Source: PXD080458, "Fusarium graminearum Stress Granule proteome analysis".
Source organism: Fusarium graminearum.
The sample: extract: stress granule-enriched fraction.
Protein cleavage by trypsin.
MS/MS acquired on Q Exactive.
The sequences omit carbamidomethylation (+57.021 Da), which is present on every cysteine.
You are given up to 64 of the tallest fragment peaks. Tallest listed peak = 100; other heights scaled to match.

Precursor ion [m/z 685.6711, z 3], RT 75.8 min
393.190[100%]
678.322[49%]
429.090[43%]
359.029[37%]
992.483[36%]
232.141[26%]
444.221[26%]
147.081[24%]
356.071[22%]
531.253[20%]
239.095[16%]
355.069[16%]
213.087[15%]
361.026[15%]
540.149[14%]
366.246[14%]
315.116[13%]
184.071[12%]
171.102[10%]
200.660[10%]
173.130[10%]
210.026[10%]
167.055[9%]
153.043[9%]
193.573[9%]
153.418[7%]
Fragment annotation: b2-H2O at 213.087 | y2 at 232.141 | y4 at 444.221 | y5 at 531.253 | y6 at 678.322 | y9 at 992.483
Hits:
- (ac)-TSIGTGYDLLNSIFSPDGR (prob. 90%)
Mass error: -2.0 ppm
Explained intensity: 30%
Bond coverage: 5 of 18
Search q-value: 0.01
Protein: Proteasome subunit alpha type (FUG_LOCUS145485, A0A4U9EMS7)
Position in protein: 2-20
Neutral mass: 2053.991 Da
Order not shown by the fragments: T1-L10, N11-I13, P16-D17, G18-R19